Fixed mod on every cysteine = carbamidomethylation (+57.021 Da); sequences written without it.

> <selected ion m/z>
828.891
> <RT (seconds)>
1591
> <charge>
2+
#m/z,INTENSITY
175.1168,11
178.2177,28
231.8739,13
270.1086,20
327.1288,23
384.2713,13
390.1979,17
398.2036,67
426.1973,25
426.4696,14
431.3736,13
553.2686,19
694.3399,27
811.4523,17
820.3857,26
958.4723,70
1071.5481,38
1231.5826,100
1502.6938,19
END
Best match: GPDGVCLSGGRGPQGDK [0.90]
Modified residues: only the fixed ones
Chemical formula: C66H109N23O25S
Calculated monoisotopic mass: 1655.7686 Da
Matched intensity: 74%
Bonds covered: 6 of 16
From protein: Pre-B-cell leukemia transcription factor-interacting protein 1 (PBXIP1, Q96AQ6)
Order not fixed by the main ion series: G1-P2, S8-K17
Assignments: 1231.58 [y12]; 958.47 [y10]; 398.20 [a5]; 1071.55 [y11]; 694.34 [y14²⁺]; 820.39 [p-NH3²⁺]; 426.20 [b5]; 327.13 [b4]; 270.11 [b3]; 1502.69 [y15]

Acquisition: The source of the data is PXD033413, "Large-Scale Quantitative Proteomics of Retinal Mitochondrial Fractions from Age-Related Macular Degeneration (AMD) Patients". The sample is from Homo sapiens. Sample conditions: material: retinal pigment epithelium, organelle-enriched fraction; clinical group: no AMD (Minnesota Grading System stage 1). Proteins were subjected to digestion with trypsin. The peptides were measured on Orbitrap Fusion Lumos.